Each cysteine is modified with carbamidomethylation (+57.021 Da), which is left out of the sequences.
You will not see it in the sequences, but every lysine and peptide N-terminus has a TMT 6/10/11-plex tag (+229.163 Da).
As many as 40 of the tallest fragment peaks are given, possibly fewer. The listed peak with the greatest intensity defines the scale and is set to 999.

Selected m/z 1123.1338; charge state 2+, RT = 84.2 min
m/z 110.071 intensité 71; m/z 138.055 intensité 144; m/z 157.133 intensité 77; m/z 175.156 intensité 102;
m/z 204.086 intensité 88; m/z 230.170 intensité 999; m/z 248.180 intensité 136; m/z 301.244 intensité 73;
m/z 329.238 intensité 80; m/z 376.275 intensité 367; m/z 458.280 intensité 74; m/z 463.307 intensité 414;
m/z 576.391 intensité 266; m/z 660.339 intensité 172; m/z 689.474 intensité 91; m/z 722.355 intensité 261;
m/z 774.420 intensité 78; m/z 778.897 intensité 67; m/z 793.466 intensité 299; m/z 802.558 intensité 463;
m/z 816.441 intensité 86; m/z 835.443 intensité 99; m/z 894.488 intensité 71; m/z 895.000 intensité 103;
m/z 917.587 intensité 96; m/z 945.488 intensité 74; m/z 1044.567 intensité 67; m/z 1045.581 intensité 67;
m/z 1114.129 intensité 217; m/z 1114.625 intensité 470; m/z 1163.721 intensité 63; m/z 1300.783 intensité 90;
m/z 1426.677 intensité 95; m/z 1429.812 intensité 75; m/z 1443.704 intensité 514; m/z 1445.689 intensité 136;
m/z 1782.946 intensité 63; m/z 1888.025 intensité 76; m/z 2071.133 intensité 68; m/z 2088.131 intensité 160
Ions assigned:
y1	376.275
y2	463.307
y3	576.391
y4	689.474
y5	802.558
y6	917.587
y8	1163.721
y9	1300.783
y10	1429.812
y11²⁺	793.466
y13²⁺	894.488
b1	329.238
b2	458.280
b4	660.339
b5	816.441
b6	945.488
b10	1443.704
b10²⁺	722.355
b11²⁺	778.897
b12²⁺	835.443
b13	1782.946
b10-NH3	1426.677
a1	301.244
precursor-H2O²⁺	1114.129
precursor-NH3²⁺	1114.625
imm. H	110.071
intact tag	230.170
Best hit: VESDREHFVDLLLSK, probability 0.99
Precursor error: +0.5 ppm; Intensity explained: 81%; Cleavages seen: 12 of 14; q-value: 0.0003; Neutral mass: 2244.253 Da

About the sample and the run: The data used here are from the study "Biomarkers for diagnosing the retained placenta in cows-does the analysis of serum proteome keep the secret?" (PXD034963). organism=Bos taurus. Experimental condition: material: serum; time: 12-24 h after calving; mixed groups: retained placenta and physiologic puerperium samples plus pooled internal standard. The peptides result from digestion with trypsin. Instrument of acquisition: Q Exactive.